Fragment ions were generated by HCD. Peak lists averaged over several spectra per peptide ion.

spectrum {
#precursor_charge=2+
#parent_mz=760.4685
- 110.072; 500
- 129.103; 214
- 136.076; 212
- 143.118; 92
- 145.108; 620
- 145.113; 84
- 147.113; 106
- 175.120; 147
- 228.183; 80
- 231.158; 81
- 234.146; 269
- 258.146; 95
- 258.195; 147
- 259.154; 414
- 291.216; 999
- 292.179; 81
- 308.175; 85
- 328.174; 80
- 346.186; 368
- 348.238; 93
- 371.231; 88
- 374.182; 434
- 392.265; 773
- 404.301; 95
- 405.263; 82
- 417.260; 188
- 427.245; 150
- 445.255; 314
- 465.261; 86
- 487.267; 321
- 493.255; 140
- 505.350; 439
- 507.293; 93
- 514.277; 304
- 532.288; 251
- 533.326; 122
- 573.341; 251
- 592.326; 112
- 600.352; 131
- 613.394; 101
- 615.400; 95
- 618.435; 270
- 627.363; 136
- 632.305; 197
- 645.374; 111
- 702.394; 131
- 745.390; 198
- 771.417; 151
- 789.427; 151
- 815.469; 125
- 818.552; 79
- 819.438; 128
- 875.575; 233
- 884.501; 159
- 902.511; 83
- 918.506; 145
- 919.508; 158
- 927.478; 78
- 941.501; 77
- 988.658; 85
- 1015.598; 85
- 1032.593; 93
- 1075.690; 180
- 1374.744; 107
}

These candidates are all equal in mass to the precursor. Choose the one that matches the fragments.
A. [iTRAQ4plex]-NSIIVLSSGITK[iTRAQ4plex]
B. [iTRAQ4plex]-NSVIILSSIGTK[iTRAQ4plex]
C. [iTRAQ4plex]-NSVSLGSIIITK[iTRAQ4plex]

[iTRAQ4plex]-NSVSLGSIIITK[iTRAQ4plex], labeled C. b and y ions with a match: 6 for A, 6 for B and 17 for C.

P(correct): 99%
Annotation:
- 291.216: y1
- 392.265: y2
- 145.108: cleaved tag
- 505.350: y3
- 259.154: b1
- 346.186: b2
- 445.255: b3
- 514.277: b4-H2O
- 618.435: y4
- 532.288: b4
- 875.575: y7
- 417.260: a3
- 1075.690: y9
- 884.501: b8-H2O
- 771.417: b7-H2O
- 789.427: b7
- 427.245: b3-H2O
- 627.363: b5-H2O
- 702.394: b6
- 645.374: b5
- 258.146: internal-SLG
- 371.231: internal-LGSI
- 1015.598: b9
- 988.658: y8
- 902.511: b8
- 231.158: a1
- 328.174: b2-H2O
- 818.552: y6